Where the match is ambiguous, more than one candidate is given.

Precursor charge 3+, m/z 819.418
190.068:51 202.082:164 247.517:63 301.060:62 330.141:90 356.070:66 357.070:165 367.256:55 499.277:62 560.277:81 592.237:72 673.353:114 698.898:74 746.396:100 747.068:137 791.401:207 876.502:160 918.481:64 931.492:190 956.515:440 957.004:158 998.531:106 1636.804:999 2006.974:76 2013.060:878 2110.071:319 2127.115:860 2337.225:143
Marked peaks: nothing assigned
Top candidate: no confident match
Observed mass: 2455.232 Da

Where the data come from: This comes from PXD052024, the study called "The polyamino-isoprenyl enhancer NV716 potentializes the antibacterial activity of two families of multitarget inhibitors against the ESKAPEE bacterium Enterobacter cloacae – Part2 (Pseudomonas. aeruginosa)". Organism(s): Pseudomonas aeruginosa BWHPSA046. Sample conditions: strain: PAO1; material: total cell lysate; extract: streptavidin enrichment of desthiobiotin-clicked proteins. The proteins had been digested by trypsin. For these measurements the instrument was Q Exactive Plus. Where isotope peaks gave a fragment's charge, it was converted to its singly charged m/z.